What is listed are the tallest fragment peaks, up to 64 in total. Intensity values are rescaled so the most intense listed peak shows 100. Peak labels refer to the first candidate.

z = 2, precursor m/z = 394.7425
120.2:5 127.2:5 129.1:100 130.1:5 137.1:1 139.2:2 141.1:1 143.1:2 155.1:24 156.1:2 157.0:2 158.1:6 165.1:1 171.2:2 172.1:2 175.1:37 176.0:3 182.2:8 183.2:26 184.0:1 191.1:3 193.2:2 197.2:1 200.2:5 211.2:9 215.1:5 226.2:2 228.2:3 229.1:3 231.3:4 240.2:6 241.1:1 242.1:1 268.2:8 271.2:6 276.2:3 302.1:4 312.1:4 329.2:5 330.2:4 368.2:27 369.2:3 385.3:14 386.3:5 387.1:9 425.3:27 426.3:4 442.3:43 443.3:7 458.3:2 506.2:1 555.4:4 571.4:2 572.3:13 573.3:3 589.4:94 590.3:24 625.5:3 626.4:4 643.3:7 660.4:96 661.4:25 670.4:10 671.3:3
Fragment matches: {"immonium F": 120.2, "a_2": 172.1, "y_1": 175.1, "b_2-H2O": 182.2, "b_2-NH3": 183.2, "b_2": 200.2, "b_3-H2O": 329.2, "y_3-NH3": 368.2, "y_3-NH3 13C": 369.2, "y_3": 385.3, "y_4-NH3": 425.3, "y_4-NH3 13C": 426.3, "y_4": 442.3, "y_4 13C": 443.3, "y_5-NH3": 572.3, "y_5-NH3 13C": 573.3, "y_5": 589.4, "y_5 13C": 590.3, "y_6": 660.4, "y_6 13C": 661.4}
Best hit: KAFGPIR (confidence 0.99)
Formula: C37H61N11O8 | Matched intensity: 63% | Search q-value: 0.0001 | Protein match: Glutamate--tRNA ligase (gltX, A0QUY7) | Protein's organism: Mycolicibacterium smegmatis | Stretches of unproven order: P5-I6

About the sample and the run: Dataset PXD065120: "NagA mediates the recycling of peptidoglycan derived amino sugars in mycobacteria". Species of origin: Mycolicibacterium smegmatis. Sample details: material: whole cells; medium: Middlebrook 7H9; time: mid-exponential phase (OD600 0.8); genotype: nagA deletion mutant. Proteolysis was carried out with trypsin. Spectra were acquired on Orbitrap Fusion. MS2 resolution: low (0.5 m/z tolerance).